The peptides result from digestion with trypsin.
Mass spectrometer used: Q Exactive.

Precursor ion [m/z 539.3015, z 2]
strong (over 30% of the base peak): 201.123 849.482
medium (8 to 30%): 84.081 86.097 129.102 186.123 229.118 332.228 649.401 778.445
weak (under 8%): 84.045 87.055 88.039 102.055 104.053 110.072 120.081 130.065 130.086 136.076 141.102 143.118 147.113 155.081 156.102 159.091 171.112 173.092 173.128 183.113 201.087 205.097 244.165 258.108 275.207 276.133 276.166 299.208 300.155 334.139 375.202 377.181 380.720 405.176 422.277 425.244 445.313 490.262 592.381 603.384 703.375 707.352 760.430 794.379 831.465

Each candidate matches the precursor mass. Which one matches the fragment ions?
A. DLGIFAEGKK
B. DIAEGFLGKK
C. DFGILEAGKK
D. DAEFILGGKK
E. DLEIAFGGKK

Option B. For the b and y ions, the match counts are 6 for A, 11 for B, 3 for C, 3 for D and 6 for E.

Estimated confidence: near certain
Assignments: 84.05 = imm. E-H2O; 84.08 = imm. K-NH3; 86.10 = imm. L/I; 88.04 = a1; 102.06 = imm. E; 120.08 = imm. F; 129.10 = y1-H2O; 130.09 = y1-NH3; 143.12 = internal LG-CO; 147.11 = y1; 171.11 = internal LG; 173.09 = internal AE-CO; 186.12 = internal GK; 201.09 = internal AE; 201.12 = a2; 205.10 = internal GF; 229.12 = b2; 258.11 = internal AEG; 275.21 = y2; 299.21 = internal LGK; 300.16 = b3; 332.23 = y3; 334.14 = internal EGF; 375.20 = internal GFLG; 380.72 = y7-H2O 2+; 405.18 = internal AEGF; 425.24 = y8 2+; 445.31 = y4; 592.38 = y5; 649.40 = y6; 760.43 = y7-H2O; 778.45 = y7; 831.47 = y8-H2O; 849.48 = y8